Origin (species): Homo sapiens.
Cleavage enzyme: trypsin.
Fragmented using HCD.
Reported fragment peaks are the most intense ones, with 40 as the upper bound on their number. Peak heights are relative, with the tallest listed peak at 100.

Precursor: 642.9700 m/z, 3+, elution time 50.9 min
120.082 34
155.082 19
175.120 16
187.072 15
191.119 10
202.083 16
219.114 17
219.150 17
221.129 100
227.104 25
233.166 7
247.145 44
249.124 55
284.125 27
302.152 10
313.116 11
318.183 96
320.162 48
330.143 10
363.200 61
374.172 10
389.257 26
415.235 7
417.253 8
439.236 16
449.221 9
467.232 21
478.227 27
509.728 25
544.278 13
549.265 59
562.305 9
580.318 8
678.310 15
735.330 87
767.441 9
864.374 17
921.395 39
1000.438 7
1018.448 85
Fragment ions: immonium F = 120.082; PG internal = 155.082; y1 = 175.120; GE internal = 187.072; FA-CO internal = 191.119; SN internal = 202.083; FA internal = 219.114; a2 = 221.129; b2 = 249.124; PGE internal = 284.125; b3-H2O = 302.152; b3 = 320.162; SNQ internal = 330.143; y3 = 363.200; a4 = 439.236; b4-H2O = 449.221; b4 = 467.232; y4 = 478.227; y10++ = 509.728; y5 = 549.265; b5-H2O = 562.305; b5 = 580.318; y6 = 678.310; y7 = 735.330; y8 = 864.374; y9 = 921.395; y10-H2O = 1000.438; y10 = 1018.448
Candidate sequences:
1. TFAFISNQPGEGEAN[Deamidated]STR (0.99)
PTMs: deamidation on N15; Monoisotopic mass: 1925.8755 Da; Matched intensity: 76%; Protein: Leucine-rich repeat and immunoglobulin-like domain-containing nogo receptor-interacting protein 1 (LINGO1, Q96FE5); Taxon: Homo sapiens; Neutral mass: 1925.888 Da